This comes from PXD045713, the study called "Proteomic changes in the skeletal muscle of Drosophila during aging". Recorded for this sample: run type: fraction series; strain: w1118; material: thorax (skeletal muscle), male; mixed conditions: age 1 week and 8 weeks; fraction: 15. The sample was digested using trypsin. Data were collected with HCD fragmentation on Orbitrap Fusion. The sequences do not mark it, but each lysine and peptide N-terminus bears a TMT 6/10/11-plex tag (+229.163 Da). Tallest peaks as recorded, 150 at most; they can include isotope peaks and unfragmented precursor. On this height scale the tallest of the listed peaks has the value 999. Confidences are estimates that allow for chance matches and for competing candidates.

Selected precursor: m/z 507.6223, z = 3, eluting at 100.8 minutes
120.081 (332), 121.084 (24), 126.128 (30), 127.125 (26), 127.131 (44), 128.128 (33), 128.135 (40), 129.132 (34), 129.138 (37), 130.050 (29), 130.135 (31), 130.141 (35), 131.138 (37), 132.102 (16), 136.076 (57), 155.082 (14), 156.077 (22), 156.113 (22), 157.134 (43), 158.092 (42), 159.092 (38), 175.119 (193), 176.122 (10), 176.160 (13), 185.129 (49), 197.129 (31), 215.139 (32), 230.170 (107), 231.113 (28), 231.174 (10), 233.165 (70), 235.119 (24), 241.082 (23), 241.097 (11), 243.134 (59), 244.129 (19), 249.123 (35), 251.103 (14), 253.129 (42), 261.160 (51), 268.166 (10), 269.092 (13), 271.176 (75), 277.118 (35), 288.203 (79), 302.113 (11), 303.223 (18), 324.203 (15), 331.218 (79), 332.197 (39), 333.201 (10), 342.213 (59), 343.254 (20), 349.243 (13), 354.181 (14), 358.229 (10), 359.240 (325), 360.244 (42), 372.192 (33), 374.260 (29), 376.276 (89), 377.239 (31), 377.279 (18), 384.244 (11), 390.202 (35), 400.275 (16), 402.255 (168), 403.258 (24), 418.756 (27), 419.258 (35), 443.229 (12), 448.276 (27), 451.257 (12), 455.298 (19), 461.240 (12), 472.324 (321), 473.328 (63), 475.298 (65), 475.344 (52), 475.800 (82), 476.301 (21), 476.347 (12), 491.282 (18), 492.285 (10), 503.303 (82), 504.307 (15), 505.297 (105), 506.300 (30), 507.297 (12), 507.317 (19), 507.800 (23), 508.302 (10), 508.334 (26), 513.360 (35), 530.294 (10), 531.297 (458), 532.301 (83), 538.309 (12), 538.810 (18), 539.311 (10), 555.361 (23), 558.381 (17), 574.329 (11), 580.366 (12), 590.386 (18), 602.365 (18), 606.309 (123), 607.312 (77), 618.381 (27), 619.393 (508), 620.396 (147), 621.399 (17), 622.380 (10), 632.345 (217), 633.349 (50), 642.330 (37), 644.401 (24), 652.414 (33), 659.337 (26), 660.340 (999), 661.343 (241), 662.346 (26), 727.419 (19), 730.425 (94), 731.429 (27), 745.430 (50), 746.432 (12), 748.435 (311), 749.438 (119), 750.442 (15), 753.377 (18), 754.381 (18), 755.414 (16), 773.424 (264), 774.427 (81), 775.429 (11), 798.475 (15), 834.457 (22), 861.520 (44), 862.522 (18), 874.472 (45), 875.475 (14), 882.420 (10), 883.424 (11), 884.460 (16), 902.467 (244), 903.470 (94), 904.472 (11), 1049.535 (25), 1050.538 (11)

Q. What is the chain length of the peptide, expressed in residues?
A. Residue count: 11.

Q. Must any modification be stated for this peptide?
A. No, nothing to report.

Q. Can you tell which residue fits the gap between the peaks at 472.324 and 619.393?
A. Spacing 147.069 -> phenylalanine (F), residue mass 147.068.

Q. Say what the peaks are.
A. 175.12 is y1+ +R | 288.20 is y2+ +L | 359.24 is y3+ +A | 472.32 is y4+ +L | 619.39 is y5+ +F | 748.44 is y6+ +E | 861.52 is y7+ +L | 331.22 is b1+ +T | 402.26 is b2+ +A | 531.30 is b3+ +E | 660.34 is b4+ +E | 773.42 is b5+ +L | 902.47 is b6+ +E | 1049.54 is b7+ +F | 158.09 is y1-NH3+ | 271.18 is y2-NH3+ | 342.21 is y3-NH3+ | 455.30 is y4-NH3+ | 602.37 is y5-NH3+ | 730.43 is y6-H2O+ | 384.24 is b2-H2O+ | 642.33 is b4-H2O+ | 755.41 is b5-H2O+ | 884.46 is b6-H2O+ | 303.22 is a1+ | 374.26 is a2+ | 503.30 is a3+ | 632.35 is a4+ | 745.43 is a5+ | 874.47 is a6+ | 157.13 is internal LA-CO | 185.13 is internal LA | 215.14 is internal EL-CO | 233.17 is internal FL-CO | 243.13 is internal EL | 249.12 is internal EF-CO | 261.16 is internal FL | 277.12 is internal EF | 332.20 is internal FLA | 372.19 is internal LEF-H2O | 390.20 is internal LEF | 461.24 is internal EFLA | 120.08 is imm F | 230.17 is whole tag | 126.13 is tag reporter | 127.13 is tag reporter | 127.13 is tag reporter | 128.13 is tag reporter | 128.14 is tag reporter | 129.13 is tag reporter | 129.14 is tag reporter | 130.14 is tag reporter | 130.14 is tag reporter | 131.14 is tag reporter | 121.08 is imm F isotope | 176.12 is y1+ isotope | 231.17 is whole tag isotope | 333.20 is internal FLA isotope | 360.24 is y3+ isotope | 403.26 is b2+ isotope | 473.33 is y4+ isotope | 504.31 is a3+ isotope | 532.30 is b3+ isotope | 620.40 is y5+ isotope | 621.40 is y5+ 2nd isotope | 633.35 is a4+ isotope | 661.34 is b4+ isotope | 662.35 is b4+ 2nd isotope | 731.43 is y6-H2O+ isotope | 746.43 is a5+ isotope | 749.44 is y6+ isotope | 750.44 is y6+ 2nd isotope | 774.43 is b5+ isotope | 775.43 is b5+ 2nd isotope | 862.52 is y7+ isotope | 875.48 is a6+ isotope | 903.47 is b6+ isotope | 904.47 is b6+ 2nd isotope | 1050.54 is b7+ isotope

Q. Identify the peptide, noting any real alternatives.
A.
- TAEELEFLALR (confident)

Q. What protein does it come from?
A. Transforming acidic coiled-coil protein, isoform K (tacc, A0A0B4JD97), residues 579 to 589.